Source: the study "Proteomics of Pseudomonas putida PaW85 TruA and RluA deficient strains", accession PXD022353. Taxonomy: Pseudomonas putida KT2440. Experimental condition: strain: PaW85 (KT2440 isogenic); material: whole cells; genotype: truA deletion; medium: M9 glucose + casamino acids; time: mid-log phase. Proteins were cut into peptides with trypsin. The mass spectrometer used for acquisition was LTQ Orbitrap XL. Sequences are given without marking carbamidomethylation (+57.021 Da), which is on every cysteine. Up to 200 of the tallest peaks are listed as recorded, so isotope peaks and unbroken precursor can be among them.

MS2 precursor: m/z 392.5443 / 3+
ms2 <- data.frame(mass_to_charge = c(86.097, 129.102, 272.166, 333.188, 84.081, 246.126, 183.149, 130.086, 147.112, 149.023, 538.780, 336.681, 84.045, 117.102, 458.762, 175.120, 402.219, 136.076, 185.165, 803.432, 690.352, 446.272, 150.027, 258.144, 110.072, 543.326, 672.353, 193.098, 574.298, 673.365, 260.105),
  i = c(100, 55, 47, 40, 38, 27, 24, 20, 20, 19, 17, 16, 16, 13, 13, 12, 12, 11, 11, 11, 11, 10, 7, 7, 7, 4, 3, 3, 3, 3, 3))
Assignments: 147.112 y(1) +K | 690.352 y(7) | 803.432 y(8) +I | 402.219 y(8)(2+) | 458.762 y(9)(2+) +I | 538.780 y(10)(2+) +C | 260.105 b(2) +VC | 129.102 y(1)-H2O | 130.086 y(1)-NH3 | 84.081 immonium K-NH3 | 86.097 immonium L/I
Top candidate: VCIIGRN(+0.98)GTGK
Chance of being right: 0.90
Not ruled out: none found
PTMs: deamidation on N7
Chemical formula: C48H86N16O16S
Calculated mass: 1174.6128 Da
Precursor mass error: -1.5 ppm
Intensity explained: 51%
Cleavages seen: 5 of 10
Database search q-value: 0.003
Protein's organism: Pseudomonas putida
Residues whose order the peaks leave open: G5-G10